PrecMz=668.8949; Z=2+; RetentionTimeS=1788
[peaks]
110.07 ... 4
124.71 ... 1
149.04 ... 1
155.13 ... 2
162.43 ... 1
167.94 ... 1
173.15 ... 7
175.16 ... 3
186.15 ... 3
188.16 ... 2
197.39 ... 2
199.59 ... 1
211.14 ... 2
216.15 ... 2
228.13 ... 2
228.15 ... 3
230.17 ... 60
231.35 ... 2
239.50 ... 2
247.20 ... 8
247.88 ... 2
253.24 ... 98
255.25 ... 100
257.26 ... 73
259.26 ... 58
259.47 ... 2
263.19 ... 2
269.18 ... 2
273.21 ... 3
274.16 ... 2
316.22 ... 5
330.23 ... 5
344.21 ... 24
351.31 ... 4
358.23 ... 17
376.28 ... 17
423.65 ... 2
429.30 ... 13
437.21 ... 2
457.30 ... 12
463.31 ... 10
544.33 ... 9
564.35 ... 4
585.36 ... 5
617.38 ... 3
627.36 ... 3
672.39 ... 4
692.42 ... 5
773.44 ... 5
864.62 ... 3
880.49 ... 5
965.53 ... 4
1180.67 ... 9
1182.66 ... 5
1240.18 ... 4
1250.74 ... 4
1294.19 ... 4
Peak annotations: 230.17 = intact tag, 316.22 = a(1), 344.21 = b(1), 376.28 = y(1), 429.30 = a(2), 457.30 = b(2), 463.31 = y(2), 544.33 = b(3), 564.35 = y(3), 627.36 = b(4)-H2O, 692.42 = y(4), 773.44 = b(5), 880.49 = y(6)
Proposed sequence: (tmt)-NLSTQTSK(tmt)
Probability correct: 99%
Mods: a TMT 6/10/11-plex tag on the N-terminus and a TMT 6/10/11-plex tag on K8; Monoisotopic mass: 1335.7764 Da; Matched intensity: 27%; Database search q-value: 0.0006; Protein match: Polyadenylate-binding protein rbp45 (KIW84_040192, A0A9D4X9B6); Species: Pisum sativum; Residues the ladder does not order: none

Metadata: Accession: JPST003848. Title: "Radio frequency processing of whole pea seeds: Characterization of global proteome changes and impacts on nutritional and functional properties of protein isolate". The sample originates from Lathyrus oleraceus subsp. oleraceus. Sample details: material: seed protein isolate. Proteolysis: trypsin. Recorded on Q Exactive.